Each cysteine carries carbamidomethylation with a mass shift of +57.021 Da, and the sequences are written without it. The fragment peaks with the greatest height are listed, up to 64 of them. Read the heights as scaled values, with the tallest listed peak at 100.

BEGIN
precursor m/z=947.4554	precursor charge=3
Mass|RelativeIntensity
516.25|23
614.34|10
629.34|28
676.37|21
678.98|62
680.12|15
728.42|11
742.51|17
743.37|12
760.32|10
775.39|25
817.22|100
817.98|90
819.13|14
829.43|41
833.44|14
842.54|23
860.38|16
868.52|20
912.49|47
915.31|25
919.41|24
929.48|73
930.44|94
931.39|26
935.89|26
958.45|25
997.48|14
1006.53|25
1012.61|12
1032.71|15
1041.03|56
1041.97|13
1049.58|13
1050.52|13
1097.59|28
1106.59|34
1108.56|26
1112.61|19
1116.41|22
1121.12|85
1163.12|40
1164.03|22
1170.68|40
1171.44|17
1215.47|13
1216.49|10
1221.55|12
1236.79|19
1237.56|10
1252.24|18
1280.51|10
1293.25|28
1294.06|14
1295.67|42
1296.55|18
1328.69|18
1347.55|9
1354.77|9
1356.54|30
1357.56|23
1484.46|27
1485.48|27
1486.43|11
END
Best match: SYSYVCGISSK(+8)DEPDWESLIFLAR(+10) [0.99]
PTMs: a heavy SILAC label on K11 and a heavy SILAC label on R24; Theoretical neutral mass: 2839.3494 Da; Intensity explained: 56%; Backbone bonds with an ion: 17 of 23; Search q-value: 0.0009; Protein's organism: Homo sapiens; Neutral mass: 2839.344 Da; Order not fixed by the main ion series: S1-Y2, S10-E13, P14-W16
Fragment ions: 516.25 = y(4); 629.34 = y(5); 742.51 = y(6); 829.43 = y(7); 958.45 = y(8); 1356.54 = y(11); 912.49 = y(15)++; 1012.61 = y(17)++; 1041.03 = y(18)++; 1121.12 = y(19)++; 1170.68 = y(20)++; 1252.24 = y(21)++; 1295.67 = y(22)++; 760.32 = b(6); 817.22 = b(7); 930.44 = b(8); 1484.46 = b(13); 1006.53 = b(17)++; 1106.59 = b(19)++; 1163.12 = b(20)++; 1236.79 = b(21)++; 1293.25 = b(22)++; 1328.69 = b(23)++; 997.48 = b(17)-H2O++; 1097.59 = b(19)-H2O++; 931.39 = b(8) 13C; 1357.56 = y(11) 13C; 1485.48 = b(13) 13C

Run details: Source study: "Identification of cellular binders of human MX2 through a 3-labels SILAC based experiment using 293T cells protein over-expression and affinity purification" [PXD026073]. The analysed material came from Homo sapiens. Experimental condition: strain: 293T; material: cell lysate; extract: streptavidin affinity purification. Protein digestion was performed with trypsin. MS used: LTQ Orbitrap Velos. Fragment m/z values are accurate only to about 0.5.